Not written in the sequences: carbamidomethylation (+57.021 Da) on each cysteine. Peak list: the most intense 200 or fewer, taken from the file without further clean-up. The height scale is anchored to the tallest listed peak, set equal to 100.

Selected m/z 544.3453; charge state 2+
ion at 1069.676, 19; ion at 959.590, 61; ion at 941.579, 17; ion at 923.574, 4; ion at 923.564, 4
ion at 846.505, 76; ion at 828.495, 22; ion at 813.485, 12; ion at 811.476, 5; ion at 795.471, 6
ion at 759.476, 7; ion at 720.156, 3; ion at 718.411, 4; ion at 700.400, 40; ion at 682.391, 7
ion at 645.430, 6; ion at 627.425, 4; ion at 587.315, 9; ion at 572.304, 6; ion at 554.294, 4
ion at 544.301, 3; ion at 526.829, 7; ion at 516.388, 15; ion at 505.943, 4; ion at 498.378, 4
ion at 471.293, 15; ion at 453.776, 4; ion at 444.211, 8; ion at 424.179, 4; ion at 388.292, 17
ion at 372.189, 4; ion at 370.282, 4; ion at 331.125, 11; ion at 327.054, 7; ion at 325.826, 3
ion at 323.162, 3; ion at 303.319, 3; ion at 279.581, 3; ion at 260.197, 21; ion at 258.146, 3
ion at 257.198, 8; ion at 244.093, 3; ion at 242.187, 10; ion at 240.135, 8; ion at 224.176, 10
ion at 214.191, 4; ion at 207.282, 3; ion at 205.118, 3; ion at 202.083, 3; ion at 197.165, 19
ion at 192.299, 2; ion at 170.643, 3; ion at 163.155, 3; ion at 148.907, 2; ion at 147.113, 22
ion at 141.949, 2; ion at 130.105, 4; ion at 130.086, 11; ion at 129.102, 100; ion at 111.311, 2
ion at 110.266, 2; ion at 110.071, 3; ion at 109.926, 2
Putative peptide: KLSNEKKLK 0.99
PTMs: none | Molecular formula: C48H90N14O14 | Precursor mass error: -0.0 ppm | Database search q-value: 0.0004 | Source protein: Nop domain-containing protein (nol-58, O45012) | Residues whose order the peaks leave open: none
Peak assignments:
147.113	y(1)
260.197	y(2)
388.292	y(3)
516.388	y(4)
645.430	y(5)
759.476	y(6)
846.505	y(7)
959.590	y(8)
242.187	b(2)
572.304	b(5)
700.400	b(6)
828.495	b(7)
941.579	b(8)
471.293	b(8)²⁺
129.102	y(1)-H2O
130.086	y(1)-NH3
370.282	y(3)-H2O
498.378	y(4)-H2O
627.425	y(5)-H2O
224.176	b(2)-H2O
554.294	b(5)-H2O
682.391	b(6)-H2O
811.476	b(7)-NH3
923.564	b(8)-H2O
214.191	a(2)
202.083	internal SN
240.135	internal EK-H2O
244.093	internal NE
257.198	internal KK
258.146	internal EK
331.125	internal SNE
372.189	internal NEK
444.211	internal LSNE
130.105	y(1)-H2O 13C

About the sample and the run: Taxonomy: Caenorhabditis elegans. The sample: strain: syp-4::ha(ie29); gfp::cosa-1(meIs8); genotype: HA-tagged SYP-4, GFP-tagged COSA-1; material: meiotic nuclei from germline; time: young adult (48 hours after L1); medium: peptone-enriched nematode growth medium with E. coli OP50; treatment: bait: anti-HA antibody (SYP-4::HA); extract: anti-HA immunoprecipitation, in-gel digestion. Proteolysis: chymotrypsin.